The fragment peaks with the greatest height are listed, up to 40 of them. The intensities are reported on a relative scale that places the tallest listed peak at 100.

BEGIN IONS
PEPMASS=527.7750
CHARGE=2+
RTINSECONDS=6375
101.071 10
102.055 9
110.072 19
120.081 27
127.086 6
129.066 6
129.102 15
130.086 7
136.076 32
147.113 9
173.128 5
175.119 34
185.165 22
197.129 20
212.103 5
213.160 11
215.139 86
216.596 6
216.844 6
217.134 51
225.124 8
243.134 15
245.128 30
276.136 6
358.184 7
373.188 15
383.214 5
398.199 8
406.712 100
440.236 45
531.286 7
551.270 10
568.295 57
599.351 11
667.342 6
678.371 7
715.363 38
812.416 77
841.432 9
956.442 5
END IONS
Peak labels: immonium Q (101.071), a1+ (102.055), immonium H (110.072), immonium F (120.081), GA internal (129.066), y1+ (175.119), a2+ (215.139), PF-CO internal (217.134), b2-H2O+ (225.124), b2+ (243.134), PF internal (245.128), y5-NH3++ (276.136), y6++ (358.184), PFQ internal (373.188), y3+ (383.214), y7-NH3++ (398.199), y7++ (406.712), y4+ (440.236), y5-NH3+ (551.270), y5+ (568.295), y6+ (715.363), y7+ (812.416)
Likeliest peptide: ELPFQGAHR, 0.99
Chemical formula: C47H71N15O13
Mass error: -0.1 ppm
Backbone bonds with an ion: 6 of 8
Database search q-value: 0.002
Source protein: Myelin-associated glycoprotein (MAG, P20916)
Location: 500-508
Organism: Homo sapiens
Precursor neutral mass: 1053.535 Da
Termini: one end was not made by the enzyme

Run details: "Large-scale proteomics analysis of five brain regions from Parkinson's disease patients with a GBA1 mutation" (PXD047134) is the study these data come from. Species sampled: Homo sapiens. Experimental condition: material: brain tissue; clinical group: control. Digestion protease: trypsin. Spectra were acquired by HCD fragmentation; the instrument was Q Exactive HF.